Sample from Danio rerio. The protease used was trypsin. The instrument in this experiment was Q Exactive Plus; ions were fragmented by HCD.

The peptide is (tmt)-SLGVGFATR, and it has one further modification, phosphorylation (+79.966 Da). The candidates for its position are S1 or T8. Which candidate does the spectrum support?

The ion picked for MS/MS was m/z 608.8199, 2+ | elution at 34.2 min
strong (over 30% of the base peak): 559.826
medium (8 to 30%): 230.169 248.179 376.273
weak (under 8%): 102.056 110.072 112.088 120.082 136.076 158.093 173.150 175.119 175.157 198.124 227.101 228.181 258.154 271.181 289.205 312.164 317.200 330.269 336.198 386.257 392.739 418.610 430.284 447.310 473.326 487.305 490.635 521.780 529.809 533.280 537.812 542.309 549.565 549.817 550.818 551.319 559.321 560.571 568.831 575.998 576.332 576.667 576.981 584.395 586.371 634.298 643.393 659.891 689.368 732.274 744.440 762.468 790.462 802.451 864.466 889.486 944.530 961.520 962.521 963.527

Site = T8; peptide = (tmt)-SLGVGFAT(ph)R. What is seen for b1+ at 317.200, b5+ at 643.393 and b6+ at 790.462 fits T8 and does not fit S1.

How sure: near certain
Fragment annotation: precursor-H3PO4++ (559.826), whole tag (230.169), y1+ (175.119), b5+ (643.393), immonium F (120.082), b6+ (790.462), b1+ (317.200), b3+ (487.305), b4+ (586.371), y8-H3PO4+ (802.451), y2-H3PO4+ (258.154), y7-H3PO4+ (689.368), b2+ (430.284), y5-H3PO4+ (533.280), a6+ (762.468), y1-NH3+ (158.093), immonium R-NH3 (112.088), b8-H3PO4+ (944.530), a1+ (289.205)